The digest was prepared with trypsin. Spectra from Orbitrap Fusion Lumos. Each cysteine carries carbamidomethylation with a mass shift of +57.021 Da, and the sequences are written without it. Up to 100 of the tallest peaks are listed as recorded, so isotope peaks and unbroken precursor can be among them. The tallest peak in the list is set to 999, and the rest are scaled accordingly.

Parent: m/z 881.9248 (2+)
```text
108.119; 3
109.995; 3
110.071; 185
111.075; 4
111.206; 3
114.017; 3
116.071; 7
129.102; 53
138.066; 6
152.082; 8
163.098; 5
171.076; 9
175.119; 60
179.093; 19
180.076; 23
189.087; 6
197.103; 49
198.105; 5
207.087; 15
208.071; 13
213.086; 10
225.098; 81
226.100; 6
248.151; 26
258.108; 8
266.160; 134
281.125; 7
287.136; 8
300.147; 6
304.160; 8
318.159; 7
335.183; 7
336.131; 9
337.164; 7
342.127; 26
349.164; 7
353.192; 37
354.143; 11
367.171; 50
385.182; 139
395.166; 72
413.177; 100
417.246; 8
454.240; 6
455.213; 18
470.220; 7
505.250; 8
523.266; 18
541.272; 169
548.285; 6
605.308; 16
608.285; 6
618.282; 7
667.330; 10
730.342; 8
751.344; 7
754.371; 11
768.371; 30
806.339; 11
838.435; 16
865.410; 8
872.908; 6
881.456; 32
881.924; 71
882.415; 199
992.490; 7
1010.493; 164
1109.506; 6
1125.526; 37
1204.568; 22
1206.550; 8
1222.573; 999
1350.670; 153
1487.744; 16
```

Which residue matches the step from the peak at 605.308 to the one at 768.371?
The peaks are 163.063 apart, matching tyrosine (Y) with residue mass 163.063.

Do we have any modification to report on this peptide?
Negative.

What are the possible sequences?
STSHKPDEIYGMIER (prob. 99%)

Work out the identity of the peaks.
imm. H = 110.071, imm. H M+1 = 111.075, b2-H2O = 171.076, y1 = 175.119, b2 = 189.087, internal SH-CO = 197.103, internal SH-CO M+1 = 198.105, internal SH-H2O = 207.087, internal PD = 213.086, internal SH = 225.098, internal SH M+1 = 226.100, b3-H2O = 258.108, internal HK = 266.160, y2-NH3 = 287.136, y2 = 304.160, internal SHK-H2O = 335.183, internal PDE = 342.127, internal SHK = 353.192, a4 = 385.182, b4-H2O = 395.166, b4 = 413.177, y3 = 417.246, internal TSHK = 454.240, internal PDEI = 455.213, internal KPDE = 470.220, b5-H2O = 523.266, b5 = 541.272, y4 = 548.285, y5 = 605.308, b11^2 = 608.285, y11-NH3^2 = 667.330, b13^2 = 730.342, y6-NH3 = 751.344, y6 = 768.371, prec^2 = 881.924, y8-H2O = 992.490, y8 = 1010.493, y9 = 1125.526, y10-H2O = 1204.568, y10 = 1222.573, y11 = 1350.670, y12 = 1487.744

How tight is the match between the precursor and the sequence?
m/z (calc) = 881.9251; error = -0.3 ppm.

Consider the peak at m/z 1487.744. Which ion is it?
Ion y12 is the peak at m/z 1487.744: the last 12 residues (HKPDEIYGMIER), charge 1+.